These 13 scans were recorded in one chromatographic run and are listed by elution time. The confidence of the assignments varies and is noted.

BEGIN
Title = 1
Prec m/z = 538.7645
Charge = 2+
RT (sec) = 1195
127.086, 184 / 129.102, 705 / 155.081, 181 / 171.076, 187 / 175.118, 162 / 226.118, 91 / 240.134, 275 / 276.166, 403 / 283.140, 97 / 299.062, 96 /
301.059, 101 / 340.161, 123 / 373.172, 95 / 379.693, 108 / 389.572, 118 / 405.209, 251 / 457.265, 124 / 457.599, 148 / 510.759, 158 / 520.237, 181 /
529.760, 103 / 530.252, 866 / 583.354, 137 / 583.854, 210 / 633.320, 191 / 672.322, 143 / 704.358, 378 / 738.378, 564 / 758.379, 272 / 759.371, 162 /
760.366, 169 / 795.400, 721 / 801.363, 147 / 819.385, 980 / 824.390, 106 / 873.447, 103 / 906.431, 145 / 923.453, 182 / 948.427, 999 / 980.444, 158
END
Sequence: KEDALN[Deamidated]ETR [99%]
Bonds covered: 8 of 8
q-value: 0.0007
Identified fragments:
| m/z | ion |
|---|---|
| 175.118 | y1 |
| 240.134 | b2-H2O |
| 276.166 | y2 |
| 373.172 | b3 |
| 405.209 | y3 |
| 520.237 | y4 |
| 529.760 | precursor-H2O 2+ |
| 530.252 | precursor-NH3 2+ |
| 633.320 | y5 |
| 672.322 | b6 |
| 704.358 | y6 |
| 801.363 | b7 |
| 819.385 | y7 |
| 948.427 | y8 |

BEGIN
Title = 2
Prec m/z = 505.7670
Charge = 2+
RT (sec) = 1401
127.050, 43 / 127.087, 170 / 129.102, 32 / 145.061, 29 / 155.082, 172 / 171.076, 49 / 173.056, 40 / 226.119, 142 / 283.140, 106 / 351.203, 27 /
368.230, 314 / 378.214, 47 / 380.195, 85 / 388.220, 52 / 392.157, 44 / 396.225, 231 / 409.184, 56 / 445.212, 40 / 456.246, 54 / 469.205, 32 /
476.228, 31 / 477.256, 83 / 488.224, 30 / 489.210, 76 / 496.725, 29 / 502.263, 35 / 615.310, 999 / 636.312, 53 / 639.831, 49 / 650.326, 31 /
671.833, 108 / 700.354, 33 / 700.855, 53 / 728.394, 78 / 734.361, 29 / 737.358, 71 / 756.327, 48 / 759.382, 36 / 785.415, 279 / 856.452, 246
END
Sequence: GPAGLP[Oxidation]GGP[Oxidation]GAK [75%]
Identified fragments:
| m/z | ion |
|---|---|
| 127.087 | a2 |
| 129.102 | y1-H2O |
| 155.082 | b2 |
| 171.076 | internal P[Oxidation]G |
| 226.119 | b3 |
| 283.140 | b4 |
| 368.230 | a5 |
| 378.214 | b5-H2O |
| 388.220 | y4 |
| 396.225 | b5 |
| 469.205 | internal P[Oxidation]GGP[Oxidation]GA |
| 477.256 | y11 2+ |
| 502.263 | y6 |
| 615.310 | y7 |
| 728.394 | y8 |
| 785.415 | y9 |
| 856.452 | y10 |

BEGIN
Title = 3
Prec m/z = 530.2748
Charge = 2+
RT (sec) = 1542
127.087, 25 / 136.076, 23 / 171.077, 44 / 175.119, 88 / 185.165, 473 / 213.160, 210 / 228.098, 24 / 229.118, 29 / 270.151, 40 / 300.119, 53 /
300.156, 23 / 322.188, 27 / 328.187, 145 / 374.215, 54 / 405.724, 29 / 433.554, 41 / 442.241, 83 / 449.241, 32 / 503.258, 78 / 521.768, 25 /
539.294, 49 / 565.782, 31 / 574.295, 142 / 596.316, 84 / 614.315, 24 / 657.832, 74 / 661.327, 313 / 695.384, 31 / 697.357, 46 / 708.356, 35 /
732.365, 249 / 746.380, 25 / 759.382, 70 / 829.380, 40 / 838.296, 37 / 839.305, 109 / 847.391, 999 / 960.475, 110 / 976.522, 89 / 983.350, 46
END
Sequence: VLN[Deamidated]ASAEAQR [99%]
Bonds covered: 8 of 9
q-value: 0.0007
Identified fragments:
| m/z | ion |
|---|---|
| 175.119 | y1 |
| 185.165 | a2 |
| 213.160 | b2 |
| 229.118 | internal LN[Deamidated] |
| 300.156 | internal LN[Deamidated]A |
| 328.187 | b3 |
| 374.215 | y3 |
| 503.258 | y4 |
| 521.768 | precursor-NH3 2+ |
| 574.295 | y5 |
| 661.327 | y6 |
| 732.365 | y7 |
| 829.380 | y8-H2O |
| 847.391 | y8 |
| 960.475 | y9 |

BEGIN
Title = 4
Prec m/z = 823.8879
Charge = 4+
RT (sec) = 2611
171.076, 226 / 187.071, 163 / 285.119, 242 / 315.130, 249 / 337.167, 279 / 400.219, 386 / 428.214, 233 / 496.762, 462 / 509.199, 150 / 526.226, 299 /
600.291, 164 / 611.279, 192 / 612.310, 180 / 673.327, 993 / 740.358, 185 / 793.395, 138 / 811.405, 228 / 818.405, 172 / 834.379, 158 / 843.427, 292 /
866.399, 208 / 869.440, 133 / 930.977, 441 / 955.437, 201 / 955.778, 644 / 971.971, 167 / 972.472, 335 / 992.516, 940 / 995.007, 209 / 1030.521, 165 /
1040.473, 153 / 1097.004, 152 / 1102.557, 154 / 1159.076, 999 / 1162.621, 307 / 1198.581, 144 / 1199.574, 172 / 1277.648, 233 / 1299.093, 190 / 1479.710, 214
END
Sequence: GEAGIP[Oxidation]GVP[Oxidation]GAKGEDGKDGSPGEP[Oxidation]GANGLP[Oxidation]GAAGER [10%] or GEAGIP[Oxidation]GVPGAKGEDGKDGSP[Oxidation]GEP[Oxidation]GANGLP[Oxidation]GAAGER [10%] or GEAGIPGVP[Oxidation]GAKGEDGKDGSP[Oxidation]GEP[Oxidation]GANGLP[Oxidation]GAAGER [10%]
Identified fragments (first sequence):
| m/z | ion |
|---|---|
| 187.071 | b2 |
| 315.130 | b4 |
| 337.167 | y7 2+ |
| 400.219 | a5 |
| 428.214 | b5 |
| 673.327 | y7 |
| 843.427 | y9 |
| 955.778 | y31 3+ |
| 1198.581 | y13 |
| 1199.574 | y13 isotope |

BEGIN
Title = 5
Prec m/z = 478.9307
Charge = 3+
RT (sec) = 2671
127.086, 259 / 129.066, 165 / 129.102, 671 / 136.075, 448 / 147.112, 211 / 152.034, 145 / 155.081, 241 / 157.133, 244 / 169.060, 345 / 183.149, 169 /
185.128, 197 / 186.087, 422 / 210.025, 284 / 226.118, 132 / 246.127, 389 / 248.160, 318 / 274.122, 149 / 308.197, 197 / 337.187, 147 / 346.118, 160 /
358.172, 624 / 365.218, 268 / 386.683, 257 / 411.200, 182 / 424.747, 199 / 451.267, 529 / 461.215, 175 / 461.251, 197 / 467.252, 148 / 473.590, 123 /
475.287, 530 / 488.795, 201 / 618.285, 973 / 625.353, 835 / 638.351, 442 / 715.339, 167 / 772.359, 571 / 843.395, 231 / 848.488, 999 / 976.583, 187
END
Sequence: none found

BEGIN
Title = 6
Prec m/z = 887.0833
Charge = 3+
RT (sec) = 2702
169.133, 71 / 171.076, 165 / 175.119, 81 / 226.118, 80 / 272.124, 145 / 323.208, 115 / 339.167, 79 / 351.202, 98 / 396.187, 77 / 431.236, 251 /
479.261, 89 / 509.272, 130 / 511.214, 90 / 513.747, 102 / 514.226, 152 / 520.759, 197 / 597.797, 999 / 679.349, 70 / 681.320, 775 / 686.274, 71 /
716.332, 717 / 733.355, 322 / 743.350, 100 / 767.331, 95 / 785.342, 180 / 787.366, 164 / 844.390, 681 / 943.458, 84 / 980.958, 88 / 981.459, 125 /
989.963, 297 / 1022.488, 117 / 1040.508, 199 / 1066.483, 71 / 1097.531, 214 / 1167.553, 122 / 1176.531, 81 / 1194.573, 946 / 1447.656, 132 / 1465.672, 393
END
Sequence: GDP[Oxidation]GPAGLP[Oxidation]GSQGAP[Oxidation]GTPGPVGAP[Oxidation]GDAGQR [35%]
Identified fragments:
| m/z | ion |
|---|---|
| 171.076 | internal P[Oxidation]G |
| 175.119 | y1 |
| 226.118 | internal GPA |
| 272.124 | internal P[Oxidation]GT |
| 339.167 | internal P[Oxidation]GPA |
| 351.202 | internal PGPV |
| 396.187 | internal P[Oxidation]GPAG |
| 431.236 | y4 |
| 479.261 | internal PGPVGA |
| 509.272 | internal P[Oxidation]GPAGL |
| 511.214 | b6 |
| 514.226 | internal P[Oxidation]GSQGA |
| 520.759 | y11 2+ |
| 597.797 | y13 2+ |
| 681.320 | b8 |
| 716.332 | y7 |
| 733.355 | y16 2+ |
| 787.366 | y8 |
| 844.390 | y9 |
| 943.458 | y10 |
| 980.958 | y22-H2O 2+ |
| 981.459 | y22-NH3 2+ |
| 989.963 | y22 2+ |
| 1040.508 | y11 |
| 1066.483 | b12 |
| 1097.531 | y12 |
| 1176.531 | b14-H2O |
| 1447.656 | b17-H2O |

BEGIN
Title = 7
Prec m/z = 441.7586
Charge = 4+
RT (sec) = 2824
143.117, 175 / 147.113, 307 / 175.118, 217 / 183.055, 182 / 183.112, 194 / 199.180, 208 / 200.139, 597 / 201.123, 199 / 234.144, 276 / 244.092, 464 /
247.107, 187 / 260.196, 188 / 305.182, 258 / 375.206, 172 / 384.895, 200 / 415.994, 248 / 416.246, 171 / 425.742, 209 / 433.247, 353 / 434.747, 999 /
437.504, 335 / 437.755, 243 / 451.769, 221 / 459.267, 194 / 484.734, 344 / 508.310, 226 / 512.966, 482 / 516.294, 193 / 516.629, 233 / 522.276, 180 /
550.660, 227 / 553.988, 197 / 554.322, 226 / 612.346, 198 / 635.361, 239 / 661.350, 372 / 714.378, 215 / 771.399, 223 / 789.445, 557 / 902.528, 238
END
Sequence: NLLRN[Deamidated]HIIKDQLASK [65%] or N[Deamidated]LLRNHIIKDQLASK [30%]
Identified fragments (first sequence):
| m/z | ion |
|---|---|
| 147.113 | y1 |
| 200.139 | a2 |
| 201.123 | y4-NH3 2+ |
| 234.144 | y2 |
| 244.092 | internal DQ |
| 305.182 | y3 |
| 375.206 | b6 2+ |
| 384.895 | y10 3+ |
| 437.504 | precursor-NH3 4+ |
| 437.755 | precursor-NH3 4+ isotope |
| 451.769 | y8 2+ |
| 508.310 | y9 2+ |
| 512.966 | y13 3+ |
| 522.276 | internal LRN[Deamidated]H |
| 550.660 | y14 3+ |
| 612.346 | b5 |
| 661.350 | y6 |
| 789.445 | y7 |
| 902.528 | y8 |

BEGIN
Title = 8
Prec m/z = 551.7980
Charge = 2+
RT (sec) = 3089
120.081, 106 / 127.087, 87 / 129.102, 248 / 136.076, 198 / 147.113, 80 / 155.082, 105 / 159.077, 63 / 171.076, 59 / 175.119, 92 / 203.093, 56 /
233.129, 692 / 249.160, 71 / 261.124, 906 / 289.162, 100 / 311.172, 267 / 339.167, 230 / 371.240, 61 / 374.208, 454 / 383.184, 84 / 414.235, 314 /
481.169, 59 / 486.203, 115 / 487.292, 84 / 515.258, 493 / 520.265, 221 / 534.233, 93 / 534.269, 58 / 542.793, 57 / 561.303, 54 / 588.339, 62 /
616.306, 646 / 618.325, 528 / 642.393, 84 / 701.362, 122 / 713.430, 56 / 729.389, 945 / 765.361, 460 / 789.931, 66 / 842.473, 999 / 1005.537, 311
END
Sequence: PYILTPENR [99%]
Bonds covered: 7 of 8
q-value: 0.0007
Specificity: one end was not made by the enzyme
Identified fragments:
| m/z | ion |
|---|---|
| 136.076 | immonium Y |
| 175.119 | y1 |
| 233.129 | a2 |
| 261.124 | b2 |
| 289.162 | y2 |
| 374.208 | b3 |
| 487.292 | b4 |
| 515.258 | y4 |
| 542.793 | precursor-H2O 2+ |
| 588.339 | b5 |
| 616.306 | y5 |
| 729.389 | y6 |
| 842.473 | y7 |
| 1005.537 | y8 |

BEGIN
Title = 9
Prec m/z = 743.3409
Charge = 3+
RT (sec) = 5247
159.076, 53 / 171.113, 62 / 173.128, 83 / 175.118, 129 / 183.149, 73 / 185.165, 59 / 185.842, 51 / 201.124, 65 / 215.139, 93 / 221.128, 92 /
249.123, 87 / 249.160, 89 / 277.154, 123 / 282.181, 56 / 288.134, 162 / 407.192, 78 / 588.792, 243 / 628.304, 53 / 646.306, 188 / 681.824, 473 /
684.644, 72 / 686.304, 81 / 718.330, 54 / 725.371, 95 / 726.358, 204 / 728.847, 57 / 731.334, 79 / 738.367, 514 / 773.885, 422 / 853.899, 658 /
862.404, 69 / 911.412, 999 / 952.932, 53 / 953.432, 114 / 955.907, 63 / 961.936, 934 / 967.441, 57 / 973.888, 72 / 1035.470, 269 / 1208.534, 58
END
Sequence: GTFTDC[Carbamidomethyl]ALAN[Deamidated]MTEQIRQDR [95%]
Bonds covered: 10 of 18
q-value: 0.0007
Identified fragments:
| m/z | ion |
|---|---|
| 159.076 | b2 |
| 175.118 | y1 |
| 221.128 | internal TF-CO |
| 249.123 | internal TF |
| 288.134 | b3-H2O |
| 407.192 | b4 |
| 588.792 | y9 2+ |
| 646.306 | y10 2+ |
| 681.824 | y11 2+ |
| 738.367 | y12 2+ |
| 773.885 | y13 2+ |
| 853.899 | y14 2+ |
| 911.412 | y15 2+ |
| 952.932 | y16-H2O 2+ |
| 953.432 | y16-NH3 2+ |
| 961.936 | y16 2+ |
| 1035.470 | y17 2+ |

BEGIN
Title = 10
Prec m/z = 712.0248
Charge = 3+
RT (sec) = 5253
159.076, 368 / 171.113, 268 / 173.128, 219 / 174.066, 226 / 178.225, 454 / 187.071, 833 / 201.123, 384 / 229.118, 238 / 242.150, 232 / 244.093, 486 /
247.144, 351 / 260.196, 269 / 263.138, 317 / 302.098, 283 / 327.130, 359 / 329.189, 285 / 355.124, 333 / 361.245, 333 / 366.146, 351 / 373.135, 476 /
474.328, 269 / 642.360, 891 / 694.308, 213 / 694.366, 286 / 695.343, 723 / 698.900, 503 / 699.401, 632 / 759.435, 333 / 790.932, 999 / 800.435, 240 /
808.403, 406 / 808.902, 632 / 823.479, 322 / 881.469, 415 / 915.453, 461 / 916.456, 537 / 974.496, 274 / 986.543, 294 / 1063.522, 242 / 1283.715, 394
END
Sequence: ADGEYW[Oxidation]LGLQNM[Oxidation]HLLTLK [40%]
Identified fragments:
| m/z | ion |
|---|---|
| 159.076 | a2 |
| 171.113 | internal LG |
| 187.071 | b2 |
| 242.150 | internal LQ |
| 244.093 | b3 |
| 260.196 | y2 |
| 302.098 | internal DGE |
| 355.124 | b4-H2O |
| 361.245 | y3 |
| 366.146 | internal YW[Oxidation] |
| 373.135 | b4 |
| 474.328 | y4 |
| 642.360 | y11 2+ |
| 698.900 | y12 2+ |
| 699.401 | y12 2+ isotope |
| 790.932 | y13-H2O 2+ |
| 881.469 | y14 2+ |
| 974.496 | y16 2+ |
| 1283.715 | y11 |

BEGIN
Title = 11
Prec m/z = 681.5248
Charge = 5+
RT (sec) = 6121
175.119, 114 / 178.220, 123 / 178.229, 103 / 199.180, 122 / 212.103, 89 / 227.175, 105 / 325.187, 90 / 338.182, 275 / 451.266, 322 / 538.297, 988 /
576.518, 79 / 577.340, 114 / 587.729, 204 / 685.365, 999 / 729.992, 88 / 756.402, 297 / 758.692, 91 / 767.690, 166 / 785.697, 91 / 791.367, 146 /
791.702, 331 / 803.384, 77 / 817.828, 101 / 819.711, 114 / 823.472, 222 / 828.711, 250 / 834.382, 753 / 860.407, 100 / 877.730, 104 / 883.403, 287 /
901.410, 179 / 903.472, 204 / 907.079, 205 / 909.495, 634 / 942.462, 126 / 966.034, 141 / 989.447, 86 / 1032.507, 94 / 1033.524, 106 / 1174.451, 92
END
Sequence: TDTSHHDQDHPTFN[Deamidated]KITPNLAEFAFSLYR [65%] or TDTSHHDQDHPTFNKITPN[Deamidated]LAEFAFSLYR [15%]
Identified fragments (first sequence):
| m/z | ion |
|---|---|
| 175.119 | y1 |
| 212.103 | internal PN |
| 325.187 | internal PNL |
| 338.182 | y2 |
| 451.266 | y3 |
| 538.297 | y4 |
| 587.729 | b10 2+ |
| 685.365 | y5 |
| 729.992 | b19 3+ |
| 756.402 | y6 |
| 767.690 | b20 3+ |
| 791.367 | b21 3+ |
| 791.702 | b21 3+ isotope |
| 817.828 | b14 2+ |
| 834.382 | b22 3+ |
| 883.403 | b23 3+ |
| 903.472 | y7 |
| 907.079 | b24 3+ |
| 1032.507 | y8 |
| 1174.451 | b10 |

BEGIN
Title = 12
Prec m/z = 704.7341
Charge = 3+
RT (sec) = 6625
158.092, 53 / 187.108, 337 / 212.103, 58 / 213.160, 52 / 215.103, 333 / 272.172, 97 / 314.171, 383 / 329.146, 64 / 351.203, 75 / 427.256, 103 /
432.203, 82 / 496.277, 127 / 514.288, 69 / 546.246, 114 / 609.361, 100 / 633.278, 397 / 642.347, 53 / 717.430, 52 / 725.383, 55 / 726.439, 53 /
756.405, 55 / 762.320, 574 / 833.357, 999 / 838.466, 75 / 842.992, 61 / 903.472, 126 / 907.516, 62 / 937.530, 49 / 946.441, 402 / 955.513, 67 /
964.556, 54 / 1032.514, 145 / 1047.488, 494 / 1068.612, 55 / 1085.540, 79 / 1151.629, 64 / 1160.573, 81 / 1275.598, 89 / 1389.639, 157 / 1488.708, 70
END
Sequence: NALQ[Deamidated]NIILYHLTPGVFIGK [35%] or N[Deamidated]ALQNIILYHLTPGVFIGK [10%] or NALQN[Deamidated]IILYHLTPGVFIGK [10%]
Identified fragments (first sequence):
| m/z | ion |
|---|---|
| 158.092 | a2 |
| 187.108 | y2-NH3 |
| 717.430 | y7 |
| 842.992 | y15 2+ |
| 907.516 | y16 2+ |
| 1068.612 | y10 |

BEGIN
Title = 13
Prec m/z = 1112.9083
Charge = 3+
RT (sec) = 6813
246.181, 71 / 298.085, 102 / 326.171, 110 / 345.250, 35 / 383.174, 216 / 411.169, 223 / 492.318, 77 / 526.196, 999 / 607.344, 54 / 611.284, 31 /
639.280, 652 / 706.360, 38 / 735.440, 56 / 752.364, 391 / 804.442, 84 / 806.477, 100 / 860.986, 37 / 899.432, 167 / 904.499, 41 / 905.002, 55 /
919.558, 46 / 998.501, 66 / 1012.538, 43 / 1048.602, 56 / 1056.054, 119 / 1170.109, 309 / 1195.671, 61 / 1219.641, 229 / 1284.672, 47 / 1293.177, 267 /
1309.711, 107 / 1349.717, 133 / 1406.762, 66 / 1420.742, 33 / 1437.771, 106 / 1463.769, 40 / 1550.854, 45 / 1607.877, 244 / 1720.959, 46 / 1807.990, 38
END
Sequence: C[Pyro-carbamidomethyl]GPIDLLFVLDSSESIGLQNFEIAKDFVVK [70%]
Identified fragments:
| m/z | ion |
|---|---|
| 246.181 | y2 |
| 298.085 | b3 |
| 326.171 | internal PID |
| 345.250 | y3 |
| 383.174 | a4 |
| 411.169 | b4 |
| 492.318 | y4 |
| 526.196 | b5 |
| 607.344 | y5 |
| 611.284 | a6 |
| 639.280 | b6 |
| 735.440 | y6 |
| 752.364 | b7 |
| 804.442 | y14 2+ |
| 806.477 | y7 |
| 860.986 | y15 2+ |
| 899.432 | b8 |
| 904.499 | y16 2+ |
| 905.002 | y16 2+ isotope |
| 919.558 | y8 |
| 998.501 | b9 |
| 1012.538 | y18 2+ |
| 1048.602 | y9 |
| 1056.054 | y19 2+ |
| 1170.109 | y21 2+ |
| 1195.671 | y10 |
| 1219.641 | y22 2+ |
| 1284.672 | y23-NH3 2+ |
| 1293.177 | y23 2+ |
| 1309.711 | y11 |
| 1349.717 | y24 2+ |
| 1420.742 | y12-NH3 |
| 1437.771 | y12 |
| 1463.769 | y26 2+ |
| 1550.854 | y13 |
| 1607.877 | y14 |
| 1720.959 | y15 |
| 1807.990 | y16 |

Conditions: The sample material stems from Homo sapiens. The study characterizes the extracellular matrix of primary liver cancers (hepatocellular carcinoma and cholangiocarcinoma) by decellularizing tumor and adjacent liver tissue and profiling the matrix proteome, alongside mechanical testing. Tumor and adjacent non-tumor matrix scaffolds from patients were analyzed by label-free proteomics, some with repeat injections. The digestion used trypsin. How were the spectra acquired? On Orbitrap Fusion Lumos, using HCD.